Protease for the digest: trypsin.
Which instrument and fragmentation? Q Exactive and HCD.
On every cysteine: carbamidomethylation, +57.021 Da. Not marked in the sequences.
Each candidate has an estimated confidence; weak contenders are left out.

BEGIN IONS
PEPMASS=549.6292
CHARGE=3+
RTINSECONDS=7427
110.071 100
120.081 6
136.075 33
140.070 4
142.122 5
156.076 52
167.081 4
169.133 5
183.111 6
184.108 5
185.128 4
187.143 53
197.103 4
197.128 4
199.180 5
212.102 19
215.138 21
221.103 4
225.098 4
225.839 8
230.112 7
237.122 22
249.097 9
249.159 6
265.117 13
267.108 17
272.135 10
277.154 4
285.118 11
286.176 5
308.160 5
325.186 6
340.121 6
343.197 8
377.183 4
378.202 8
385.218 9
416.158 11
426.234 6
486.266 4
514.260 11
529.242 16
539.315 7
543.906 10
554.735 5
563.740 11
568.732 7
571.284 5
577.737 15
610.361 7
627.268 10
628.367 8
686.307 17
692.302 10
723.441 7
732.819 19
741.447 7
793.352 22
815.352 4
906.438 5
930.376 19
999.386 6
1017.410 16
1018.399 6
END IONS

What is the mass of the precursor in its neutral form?
1645.866 Da [(m/z − 1.00728) × 3].

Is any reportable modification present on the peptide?
Modifications to report: none.

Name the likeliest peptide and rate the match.
TIQTIALITYLMEH - 99%

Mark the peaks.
[(110.071, "imm H"), (187.143, "a(2)"), (156.076, "y(1)"), (136.075, "imm Y"), (793.352, "y(6)"), (237.122, "int. TY-CO"), (215.138, "b(2)"), (212.102, "int. QT-H2O"), (267.108, "y(2)-H2O"), (529.242, "y(4)"), (265.117, "int. TY"), (416.158, "y(3)"), (285.118, "y(2)"), (692.302, "y(5)"), (628.367, "b(6)"), (343.197, "b(3)"), (378.202, "int. ITY"), (741.447, "b(7)"), (723.441, "b(7)-H2O"), (539.315, "b(5)-H2O"), (230.112, "int. QT"), (426.234, "b(4)-H2O"), (325.186, "b(3)-H2O"), (249.159, "int. YL-CO"), (286.176, "int. TIA"), (906.438, "y(7)"), (197.128, "b(2)-H2O"), (277.154, "int. YL"), (185.128, "int. IA")]

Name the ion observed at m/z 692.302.
Peak at m/z 692.302, assigned y(5): the last 5 residues (YLMEH), charge 1+.

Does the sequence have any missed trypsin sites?
It has none.

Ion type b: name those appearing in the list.
b2, b3, b6 and b7.